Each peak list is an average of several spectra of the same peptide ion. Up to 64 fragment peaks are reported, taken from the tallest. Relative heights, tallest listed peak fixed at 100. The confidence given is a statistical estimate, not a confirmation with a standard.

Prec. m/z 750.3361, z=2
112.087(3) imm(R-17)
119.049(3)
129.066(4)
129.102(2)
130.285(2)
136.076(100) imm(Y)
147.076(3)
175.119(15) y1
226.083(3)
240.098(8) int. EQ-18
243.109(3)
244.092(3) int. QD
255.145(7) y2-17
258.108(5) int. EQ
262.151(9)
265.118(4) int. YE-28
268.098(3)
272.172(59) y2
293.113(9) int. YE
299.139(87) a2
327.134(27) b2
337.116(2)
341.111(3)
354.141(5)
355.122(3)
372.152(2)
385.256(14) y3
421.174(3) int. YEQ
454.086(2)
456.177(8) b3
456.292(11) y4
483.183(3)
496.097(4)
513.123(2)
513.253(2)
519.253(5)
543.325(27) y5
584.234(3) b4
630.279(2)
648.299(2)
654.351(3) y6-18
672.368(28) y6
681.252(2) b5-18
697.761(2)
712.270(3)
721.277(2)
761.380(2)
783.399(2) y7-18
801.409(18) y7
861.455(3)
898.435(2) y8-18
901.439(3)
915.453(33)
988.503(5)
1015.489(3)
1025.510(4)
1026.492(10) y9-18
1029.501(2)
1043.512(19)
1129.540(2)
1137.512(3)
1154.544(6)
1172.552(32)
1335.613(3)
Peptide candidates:
1) YYEQDD(me)ESALPR | high, 99%
Theoretical neutral mass: 1498.6576 Da; Share of listed intensity explained: 70%; Bond coverage: 10 of 11; Order not shown by the fragments: none

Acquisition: The sample was taken from Escherichia coli. Fragmented using HCD.